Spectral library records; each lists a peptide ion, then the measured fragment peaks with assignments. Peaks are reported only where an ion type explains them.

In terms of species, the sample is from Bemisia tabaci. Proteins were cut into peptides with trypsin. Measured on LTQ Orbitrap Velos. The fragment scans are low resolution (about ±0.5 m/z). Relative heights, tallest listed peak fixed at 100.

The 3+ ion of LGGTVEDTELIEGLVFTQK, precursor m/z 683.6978
505.32	9	y4-H2O
508.44	8	b10^2
518.02	7	y9^2
523.29	58	y4
524.29	14	y4 M+1
555.94	6	b11-H2O^2
557.28	6	b6
564.69	15	b11^2
604.43	4	y5-H2O
620.41	6	b12-H2O^2
622.38	43	y5
623.35	10	y5 M+1
629.17	9	b12^2
657.98	29	b13^2
672.49	18	b7
714.57	62	b14^2
735.53	6	y6
764.14	100	b15^2
774.51	5	y7-H2O
792.44	42	y7
793.44	18	y7 M+1
837.58	31	b16^2
852.12	6	y15-H2O^2
888.23	13	b17^2
902.30	12	b9
921.43	20	y8
922.50	12	y8 M+1
931.18	14	y17-H2O^2
952.01	6	b18^2
959.63	8	y18-H2O^2
997.37	8	b10-H2O
1015.34	34	b10
1016.43	14	b10 M+1
1128.40	10	b11
1129.43	6	b11 M+1
1314.47	22	b13
1315.51	14	b13 M+1
1427.60	4	b14
Assignment confidence: very high, 99%

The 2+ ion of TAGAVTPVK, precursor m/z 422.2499
145.05	11	a2
173.07	22	b2
230.16	3	b3
273.19	2	a4
301.31	10	b4
400.46	11	b5
401.57	1	b5 M+1
413.53	19	parent-H2O^2
444.43	14	y4
445.41	2	y4 M+1
543.33	24	y5
544.34	3	y5 M+1
614.36	4	y6
671.38	100	y7
672.38	12	y7 M+1
697.44	2	b8
Assignment confidence: very high, 99%

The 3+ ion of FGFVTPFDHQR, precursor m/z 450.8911
177.16	3	a2
205.05	11	b2
220.66	2	y3^2
383.25	12	y9^3
400.54	23	y6^2
433.29	2	b4-H2O
440.36	4	y3
441.80	9	y7-H2O^2
500.39	49	y8^2
555.22	3	y4
556.26	1	y4 M+1
564.91	4	y9-H2O^2
573.89	100	y9^2
593.39	2	y10-H2O^2
602.43	70	y10^2
702.36	3	y5
703.41	1	y5 M+1
799.30	6	y6
800.32	2	y6 M+1
Assignment confidence: very high, 99%

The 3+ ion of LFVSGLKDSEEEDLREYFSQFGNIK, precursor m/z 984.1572
578.29	4	y5
751.62	100	y12^2
793.34	3	y7
809.07	5	y13^2
860.37	10	b8
873.60	8	y14^2
897.73	43	y23^3 or b23^3
924.32	5	b16^2
938.03	10	y15^2
940.50	4	y8
946.67	20	y24^3
1046.05	24	y17^2
1079.68	5	b18^2
1103.60	38	y9 or y18^2
1123.01	5	b19^2
1167.59	38	y19^2
1187.15	7	b20^2
1224.57	10	y20^2
1232.46	5	y10
1252.70	25	y21^2
1296.22	39	y22^2
1334.53	4	b12
1345.81	22	y23^2
1346.58	29	b23^2
1402.81	7	b24^2
1449.50	24	b13
1450.46	16	b13 M+1
Assignment confidence: very high, 99%